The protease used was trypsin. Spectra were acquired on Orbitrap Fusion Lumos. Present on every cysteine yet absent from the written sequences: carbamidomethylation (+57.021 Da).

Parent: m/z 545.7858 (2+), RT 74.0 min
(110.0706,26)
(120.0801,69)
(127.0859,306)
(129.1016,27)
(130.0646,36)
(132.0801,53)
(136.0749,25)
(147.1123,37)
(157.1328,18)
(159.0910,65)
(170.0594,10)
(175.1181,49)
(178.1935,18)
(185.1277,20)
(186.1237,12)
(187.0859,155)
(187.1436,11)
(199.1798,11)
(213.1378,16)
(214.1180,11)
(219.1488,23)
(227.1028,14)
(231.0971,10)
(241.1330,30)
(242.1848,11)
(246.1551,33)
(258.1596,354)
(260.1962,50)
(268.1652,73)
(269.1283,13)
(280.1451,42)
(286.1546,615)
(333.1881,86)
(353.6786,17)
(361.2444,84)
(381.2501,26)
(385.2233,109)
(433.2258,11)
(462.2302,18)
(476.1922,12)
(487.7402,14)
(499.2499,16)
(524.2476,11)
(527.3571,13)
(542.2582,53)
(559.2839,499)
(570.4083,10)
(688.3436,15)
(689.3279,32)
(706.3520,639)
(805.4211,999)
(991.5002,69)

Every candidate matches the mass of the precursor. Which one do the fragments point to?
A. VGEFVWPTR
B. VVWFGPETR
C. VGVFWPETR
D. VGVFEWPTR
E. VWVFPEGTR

E

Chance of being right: 0.99
Fragment annotation: 120.0801 -> Imm-F, 159.0910 -> Imm-W, 175.1181 -> y1, 227.1028 -> internal PE, 258.1596 -> a2, 280.1451 -> y5 2+, 286.1546 -> b2, 333.1881 -> y3, 353.6786 -> y6 2+, 385.2233 -> b3, 433.2258 -> internal WVF, 462.2302 -> y4, 487.7402 -> y8-NH3 2+, 542.2582 -> y5-NH3, 559.2839 -> y5, 688.3436 -> y6-H2O, 689.3279 -> y6-NH3, 706.3520 -> y6, 805.4211 -> y7, 991.5002 -> y8